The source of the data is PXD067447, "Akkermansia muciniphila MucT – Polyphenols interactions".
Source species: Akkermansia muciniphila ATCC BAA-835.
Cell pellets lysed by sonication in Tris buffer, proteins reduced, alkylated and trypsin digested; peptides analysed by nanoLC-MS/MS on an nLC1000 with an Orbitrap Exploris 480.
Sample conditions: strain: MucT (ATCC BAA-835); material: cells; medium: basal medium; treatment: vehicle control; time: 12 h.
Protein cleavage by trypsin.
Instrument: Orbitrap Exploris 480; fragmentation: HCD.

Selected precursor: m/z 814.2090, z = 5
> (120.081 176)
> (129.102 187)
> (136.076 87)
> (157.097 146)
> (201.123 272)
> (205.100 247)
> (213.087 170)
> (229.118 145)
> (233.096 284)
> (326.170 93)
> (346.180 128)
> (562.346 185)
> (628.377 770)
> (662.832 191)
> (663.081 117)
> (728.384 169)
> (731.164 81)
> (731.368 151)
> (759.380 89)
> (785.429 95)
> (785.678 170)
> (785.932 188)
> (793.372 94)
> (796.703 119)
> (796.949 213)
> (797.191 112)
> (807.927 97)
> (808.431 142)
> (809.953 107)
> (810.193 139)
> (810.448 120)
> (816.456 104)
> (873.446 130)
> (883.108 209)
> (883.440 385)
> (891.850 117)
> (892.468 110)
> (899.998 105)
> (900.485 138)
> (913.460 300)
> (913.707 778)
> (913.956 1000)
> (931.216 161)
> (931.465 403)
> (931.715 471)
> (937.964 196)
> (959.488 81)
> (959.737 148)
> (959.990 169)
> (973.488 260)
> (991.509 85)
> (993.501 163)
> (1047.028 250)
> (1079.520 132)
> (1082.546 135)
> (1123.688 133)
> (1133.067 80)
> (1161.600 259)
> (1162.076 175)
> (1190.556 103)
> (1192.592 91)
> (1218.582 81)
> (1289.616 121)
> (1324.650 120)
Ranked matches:
  EVISPGHPEDFVLPDLGTAFAEMDEDPRLTEKDKLR, 90%
Formula: C179H280N46O60S | Monoisotopic mass: 4065.9994 Da | Precursor error: +2.3 ppm | Bonds covered: 11 of 35 | Neutral mass: 4066.009 Da | Stretches of unproven order: E1-V2, I3-L13, D15-L16, E22-M23, D24-D26, P27-R36
Ions assigned: 628.38 y10^2, 883.44 y23^3 iso1, 201.12 a2, 973.49 y16^2, 1047.03 y17^2, 883.11 y23^3, 937.96 y15^2, 120.08 Imm-F, 229.12 b2, 808.43 y13^2 iso1, 1082.55 y18^2, 873.45 b16^2, 1289.62 b12-18, 1190.56 b11-18, 807.93 y13^2, 326.17 LPD internal, 759.38 b14^2, 1133.07 y19^2